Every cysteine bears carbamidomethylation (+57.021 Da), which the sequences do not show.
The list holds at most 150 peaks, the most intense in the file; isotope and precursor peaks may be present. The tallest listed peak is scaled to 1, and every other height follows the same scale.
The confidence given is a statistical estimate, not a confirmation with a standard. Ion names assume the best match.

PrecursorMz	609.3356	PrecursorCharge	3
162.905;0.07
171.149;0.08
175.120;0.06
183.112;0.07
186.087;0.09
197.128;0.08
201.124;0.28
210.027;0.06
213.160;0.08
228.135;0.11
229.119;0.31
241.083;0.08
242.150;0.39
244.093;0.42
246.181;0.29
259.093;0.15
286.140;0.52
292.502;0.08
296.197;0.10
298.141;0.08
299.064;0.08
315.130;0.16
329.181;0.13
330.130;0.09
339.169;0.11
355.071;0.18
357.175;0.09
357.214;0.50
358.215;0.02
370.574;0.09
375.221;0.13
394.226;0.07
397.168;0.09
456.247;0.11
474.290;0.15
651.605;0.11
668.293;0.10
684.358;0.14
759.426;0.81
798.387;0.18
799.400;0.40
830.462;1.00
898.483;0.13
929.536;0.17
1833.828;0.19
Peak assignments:
- y2, 246.181
- y3, 375.221
- y4, 474.290
- y7, 759.426
- y8, 830.462
- y9, 929.536
- b2, 242.150
- b7, 798.387
- y3-H2O, 357.214
- internal NA, 186.087
- internal EV-CO, 201.124
- internal LV, 213.160
- internal IN, 228.135
- internal EV, 229.119
- internal EE-H2O, 241.083
- internal AGD, 244.093
- internal EE, 259.093
- internal GDL, 286.140
- internal NAE, 315.130
- internal AEE, 330.130
- internal AGDL, 357.175
- y3-H2O 13C, 358.215
What it could be:
#1 LQINAEEVVAGDLVEVK (confidence 99%)
Formula: C80H136N20O28
Monoisotopic mass: 1824.9833 Da
Precursor mass error: +0.9 ppm
Order not shown by the fragments: L1-Q2, I3-E7, G11-L13, V16-K17

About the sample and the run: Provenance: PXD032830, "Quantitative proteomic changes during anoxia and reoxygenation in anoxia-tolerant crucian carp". Digestion was done with trypsin. The instrument used was Q Exactive.